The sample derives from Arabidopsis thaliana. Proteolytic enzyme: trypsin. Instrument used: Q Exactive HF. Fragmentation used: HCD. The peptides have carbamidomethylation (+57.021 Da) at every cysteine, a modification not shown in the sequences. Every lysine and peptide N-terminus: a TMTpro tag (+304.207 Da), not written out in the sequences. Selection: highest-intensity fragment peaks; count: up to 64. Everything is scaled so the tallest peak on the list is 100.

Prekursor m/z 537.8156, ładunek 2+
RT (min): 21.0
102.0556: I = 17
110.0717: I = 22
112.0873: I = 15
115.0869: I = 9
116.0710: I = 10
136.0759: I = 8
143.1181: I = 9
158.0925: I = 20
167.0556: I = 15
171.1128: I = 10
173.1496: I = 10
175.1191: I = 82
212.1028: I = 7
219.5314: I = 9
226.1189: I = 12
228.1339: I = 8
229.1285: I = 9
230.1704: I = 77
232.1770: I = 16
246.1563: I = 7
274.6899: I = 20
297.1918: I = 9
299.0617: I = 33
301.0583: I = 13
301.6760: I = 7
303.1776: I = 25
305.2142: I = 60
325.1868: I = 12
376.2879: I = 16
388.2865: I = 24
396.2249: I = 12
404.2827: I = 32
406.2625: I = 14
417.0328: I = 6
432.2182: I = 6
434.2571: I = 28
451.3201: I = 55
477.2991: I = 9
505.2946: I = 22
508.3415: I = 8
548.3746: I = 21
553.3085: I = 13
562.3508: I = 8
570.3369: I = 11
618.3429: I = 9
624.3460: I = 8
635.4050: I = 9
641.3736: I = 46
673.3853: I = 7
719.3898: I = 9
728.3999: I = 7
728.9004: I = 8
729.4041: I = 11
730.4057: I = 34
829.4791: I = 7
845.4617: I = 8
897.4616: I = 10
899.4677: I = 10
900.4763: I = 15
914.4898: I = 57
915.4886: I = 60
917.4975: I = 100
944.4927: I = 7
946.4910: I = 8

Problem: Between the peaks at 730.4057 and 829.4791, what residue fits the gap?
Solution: The spacing comes out at 99.0734. That corresponds to valine (V), residue mass 99.0684.

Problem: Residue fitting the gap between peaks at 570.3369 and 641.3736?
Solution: The match is alanine (A): gap 71.0367, residue mass 71.0371.

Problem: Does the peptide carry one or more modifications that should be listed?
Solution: No reportable modification.

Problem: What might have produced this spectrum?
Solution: EAPAGVAR
How sure: 0.99

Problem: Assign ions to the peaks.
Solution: 175.1191 y1, 305.2142 tag ion, 641.3736 y7, 730.4057 b5, 434.2571 b1, 505.2946 b2, 158.0925 y1-NH3, 102.0556 immonium E, 112.0873 immonium R-NH3, 406.2625 a1, 553.3085 y6-NH3, 226.1189 internal PAG, 396.2249 internal PAGVA, 325.1868 internal PAGV, 570.3369 y6, 477.2991 a2, 229.1285 y2-NH3, 624.3460 y7-NH3, 228.1339 internal AGV, 673.3853 b4, 829.4791 b6, 246.1563 y2